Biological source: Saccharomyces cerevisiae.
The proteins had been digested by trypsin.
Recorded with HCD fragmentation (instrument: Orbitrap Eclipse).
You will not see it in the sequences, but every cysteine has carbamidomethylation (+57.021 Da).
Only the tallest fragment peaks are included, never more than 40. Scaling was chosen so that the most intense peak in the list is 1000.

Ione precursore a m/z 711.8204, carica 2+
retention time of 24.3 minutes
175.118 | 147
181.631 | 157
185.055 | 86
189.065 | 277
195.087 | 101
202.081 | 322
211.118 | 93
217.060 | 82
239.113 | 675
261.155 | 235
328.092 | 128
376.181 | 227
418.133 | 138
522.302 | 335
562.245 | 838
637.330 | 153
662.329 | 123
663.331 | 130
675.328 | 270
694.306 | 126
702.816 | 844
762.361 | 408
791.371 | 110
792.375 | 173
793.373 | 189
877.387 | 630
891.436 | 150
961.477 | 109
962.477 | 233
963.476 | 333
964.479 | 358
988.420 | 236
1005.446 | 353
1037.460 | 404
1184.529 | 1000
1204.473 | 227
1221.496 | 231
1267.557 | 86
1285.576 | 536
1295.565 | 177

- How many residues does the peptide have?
  It has 12 residues.

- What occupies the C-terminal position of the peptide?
  R = arginine.

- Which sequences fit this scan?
  - HTFGNNDDSFIR: 0.99

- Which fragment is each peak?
  y1 at 175.118, a2 at 211.118, b2 at 239.113, y4 at 522.302, y5 at 637.330, p-H2O++ at 702.816, y9 at 1037.460, y10 at 1184.529, y11-H2O at 1267.557, y11 at 1285.576